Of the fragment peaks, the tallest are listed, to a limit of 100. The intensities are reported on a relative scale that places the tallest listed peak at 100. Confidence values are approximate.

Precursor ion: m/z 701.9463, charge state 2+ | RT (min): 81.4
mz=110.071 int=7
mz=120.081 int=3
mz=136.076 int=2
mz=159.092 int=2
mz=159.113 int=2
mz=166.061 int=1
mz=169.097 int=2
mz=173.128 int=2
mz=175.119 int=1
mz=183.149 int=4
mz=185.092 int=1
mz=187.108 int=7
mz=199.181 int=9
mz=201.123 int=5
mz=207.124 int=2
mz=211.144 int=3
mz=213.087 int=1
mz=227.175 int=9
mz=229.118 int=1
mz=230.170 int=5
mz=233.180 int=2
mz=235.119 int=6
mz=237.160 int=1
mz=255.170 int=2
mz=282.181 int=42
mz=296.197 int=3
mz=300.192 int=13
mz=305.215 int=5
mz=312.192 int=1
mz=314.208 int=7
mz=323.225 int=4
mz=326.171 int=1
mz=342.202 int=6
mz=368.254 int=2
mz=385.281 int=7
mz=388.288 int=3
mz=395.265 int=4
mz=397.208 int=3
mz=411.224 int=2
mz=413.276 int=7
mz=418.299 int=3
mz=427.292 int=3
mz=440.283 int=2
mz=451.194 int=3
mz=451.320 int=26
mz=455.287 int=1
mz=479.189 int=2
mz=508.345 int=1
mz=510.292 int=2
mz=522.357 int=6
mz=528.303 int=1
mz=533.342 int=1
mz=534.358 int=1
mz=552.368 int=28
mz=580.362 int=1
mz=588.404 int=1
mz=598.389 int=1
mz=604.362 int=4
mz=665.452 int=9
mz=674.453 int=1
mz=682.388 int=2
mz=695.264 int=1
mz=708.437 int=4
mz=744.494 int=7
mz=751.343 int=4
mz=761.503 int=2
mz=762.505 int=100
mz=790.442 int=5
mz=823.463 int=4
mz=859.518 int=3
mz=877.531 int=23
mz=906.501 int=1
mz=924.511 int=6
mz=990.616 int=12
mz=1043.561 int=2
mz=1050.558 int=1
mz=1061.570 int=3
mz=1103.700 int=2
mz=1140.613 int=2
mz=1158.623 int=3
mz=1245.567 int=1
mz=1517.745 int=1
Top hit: VSIILDPLTK[TMTpro]
Assignment confidence: high, 99%
Next best: none
Modified residues: a TMTpro tag on K10; Theoretical neutral mass: 1401.8768 Da; Share of listed intensity explained: 75%; Cleavages seen: 8 of 9; Neutral mass: 1401.878 Da; Order not shown by the fragments: V1-S2
Fragment assignments: 159.113 -> a2, 169.097 -> b2-H2O, 173.128 -> int SI-CO, 183.149 -> int PL-CO, 185.092 -> int DP-CO, 187.108 -> b2, 199.181 -> int II-CO, 201.123 -> int SI, 211.144 -> int PL, 213.087 -> int DP, 227.175 -> int II, 229.118 -> int LD, 282.181 -> b3-H2O, 296.197 -> int SII-H2O, 300.192 -> b3, 305.215 -> whole tag, 312.192 -> int PLT, 314.208 -> int SII, 326.171 -> int LDP, 342.202 -> int ILD, 385.281 -> a4, 395.265 -> b4-H2O, 413.276 -> b4, 427.292 -> int SIIL, 451.320 -> y1, 455.287 -> int IILD, 508.345 -> b5-H2O, 534.358 -> y2-H2O, 552.368 -> y2, 665.452 -> y3, 744.494 -> y4-H2O, 762.505 -> y4, 859.518 -> y5-H2O, 877.531 -> y5, 990.616 -> y6, 1103.700 -> y7

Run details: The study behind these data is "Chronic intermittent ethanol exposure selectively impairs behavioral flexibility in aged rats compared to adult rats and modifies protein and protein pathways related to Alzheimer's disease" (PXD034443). Source species: Rattus norvegicus. Sample details: material: hippocampus; time: aged (70 weeks old at start); tmt mix: ethanol gavage and water gavage rats; fraction: 7. The proteins underwent trypsin digestion. The data come from Q Exactive HF.